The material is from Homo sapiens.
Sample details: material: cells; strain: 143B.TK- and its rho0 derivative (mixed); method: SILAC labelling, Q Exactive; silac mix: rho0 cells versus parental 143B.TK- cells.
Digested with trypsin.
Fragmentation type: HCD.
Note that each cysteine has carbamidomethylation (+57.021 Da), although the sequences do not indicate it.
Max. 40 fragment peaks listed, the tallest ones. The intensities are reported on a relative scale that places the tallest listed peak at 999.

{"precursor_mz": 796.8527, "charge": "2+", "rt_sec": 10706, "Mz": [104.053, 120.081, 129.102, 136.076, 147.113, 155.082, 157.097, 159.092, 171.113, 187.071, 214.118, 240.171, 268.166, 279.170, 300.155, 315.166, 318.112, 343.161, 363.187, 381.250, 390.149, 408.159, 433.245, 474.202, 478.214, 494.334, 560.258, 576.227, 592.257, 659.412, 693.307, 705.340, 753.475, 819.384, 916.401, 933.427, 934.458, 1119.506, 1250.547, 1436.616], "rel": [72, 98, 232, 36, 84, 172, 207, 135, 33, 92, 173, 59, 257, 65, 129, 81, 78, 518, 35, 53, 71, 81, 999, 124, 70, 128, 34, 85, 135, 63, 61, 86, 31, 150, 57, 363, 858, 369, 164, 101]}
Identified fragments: 147.113 -> y1 +K, 363.187 -> y3 +SE, 478.214 -> y4 +D, 592.257 -> y5 +N, 705.340 -> y6 +L, 819.384 -> y7 +N, 933.427 -> y8 +N, 1119.506 -> y9 +W, 560.258 -> y9++, 1250.547 -> y10 +M, 1436.616 -> y12 +GE, 157.097 -> b1 +(carb)-L, 214.118 -> b2 +G, 343.161 -> b3 +E, 474.202 -> b4 +M, 916.401 -> y8-NH3, 129.102 -> a1, 315.166 -> a3, 187.071 -> internal GE, 318.112 -> internal GEM, 104.053 -> imm M, 159.092 -> imm W
ID: (carb)-LGEMWNNLNDSEK
Estimated confidence: near certain
Mods: carbamylation on the N-terminus
Monoisotopic mass: 1591.6937 Da
Share of listed intensity explained: 51%
Bond coverage: 11 of 12
Protein's organism: Homo sapiens
Observed mass: 1591.691 Da
Residues whose order the peaks leave open: S11-E12